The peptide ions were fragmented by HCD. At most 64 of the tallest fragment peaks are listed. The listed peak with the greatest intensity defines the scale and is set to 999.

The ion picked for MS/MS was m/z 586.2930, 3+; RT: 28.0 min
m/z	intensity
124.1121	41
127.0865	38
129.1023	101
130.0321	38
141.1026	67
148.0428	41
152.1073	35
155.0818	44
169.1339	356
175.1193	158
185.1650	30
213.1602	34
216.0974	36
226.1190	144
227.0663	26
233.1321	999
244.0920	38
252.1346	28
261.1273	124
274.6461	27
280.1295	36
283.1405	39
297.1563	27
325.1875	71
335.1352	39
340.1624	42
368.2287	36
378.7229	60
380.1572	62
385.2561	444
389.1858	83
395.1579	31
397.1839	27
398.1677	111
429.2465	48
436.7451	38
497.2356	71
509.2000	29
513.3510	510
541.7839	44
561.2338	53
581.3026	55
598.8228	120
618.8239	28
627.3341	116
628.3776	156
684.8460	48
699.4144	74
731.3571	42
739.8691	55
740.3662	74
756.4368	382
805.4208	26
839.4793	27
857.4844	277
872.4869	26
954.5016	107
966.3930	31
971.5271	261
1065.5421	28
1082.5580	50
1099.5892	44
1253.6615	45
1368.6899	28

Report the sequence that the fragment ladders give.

Given a precursor m/z of 586.2930 and a charge of 3+, the neutral mass equals 1755.857 Da.

Start at 19.018 (water plus a proton) and follow the y series from the C-terminus:
y1 175.1193: +156.1015 = R
y3 385.2561: +210.1368 = a mass that would fit L/I + P
y4 513.3510: +128.0949 = K
y5 628.3776: +115.0266 = D
y6 699.4144: +71.0368 = A
y7 756.4368: +57.0224 = G
y8 857.4844: +101.0476 = T
y9 971.5271: +114.0427 = N
y10 1099.5892: +128.0621 = Q
y12 1253.6615: +154.0723 = a mass that would fit G + P
y13 1368.6899: +115.0284 = D
Gap between the last y ion and the whole peptide (MH+): 388.17 = a gap, not read here

b ladder as read from the N-terminus, with a proton (1.007) as the base:
b2 261.1273: +260.1200 = a mass that would fit L/I + M(+15.99), or P + Y
b3 389.1858: +128.0585 = Q
b5 561.2338: +172.0480 = a mass that would fit D + G

From b 561.2338, y 1253.6615 and the neutral mass: 57.02 = G
From b 561.2338, y 1099.5892 and the neutral mass: 97.05 = P

These singly charged ions give only part of the sequence: (260.1200 Da)QDGPQNTGADK(210.1368 Da)R.

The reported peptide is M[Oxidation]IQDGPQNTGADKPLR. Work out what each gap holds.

The gap of 260.1200 is M[Oxidation]I, calculated 260.119.
The gap of 210.1368 is PL, calculated 210.137.
Whole peptide: calculated 1755.857 Da, measured 1755.857.

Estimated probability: 99%
Ions assigned:
m/z 127.0865: internal-GP-CO
m/z 155.0818: internal-GP
m/z 175.1193: y1
m/z 216.0974: internal-NT
m/z 226.1190: internal-PQ
m/z 233.1321: a2
m/z 244.0920: internal-QD
m/z 261.1273: b2
m/z 283.1405: internal-GPQ
m/z 325.1875: b3-CH4SO
m/z 340.1624: internal-PQN
m/z 368.2287: y3-NH3
m/z 378.7229: y7²⁺
m/z 385.2561: y3
m/z 389.1858: b3
m/z 397.1839: internal-GPQN
m/z 398.1677: internal-QDGP
m/z 429.2465: y8²⁺
m/z 497.2356: b5-CH4SO
m/z 513.3510: y4
m/z 541.7839: y10-NH3²⁺
m/z 561.2338: b5
m/z 598.8228: y11²⁺
m/z 618.8239: y12-NH3²⁺
m/z 627.3341: y12²⁺
m/z 628.3776: y5
m/z 684.8460: y13²⁺
m/z 699.4144: y6
m/z 739.8691: y14-H2O²⁺
m/z 740.3662: y14-NH3²⁺
m/z 756.4368: y7
m/z 805.4208: y15²⁺
m/z 839.4793: y8-H2O
m/z 857.4844: y8
m/z 954.5016: y9-NH3
m/z 971.5271: y9
m/z 1082.5580: y10-NH3
m/z 1099.5892: y10
m/z 1253.6615: y12
m/z 1368.6899: y13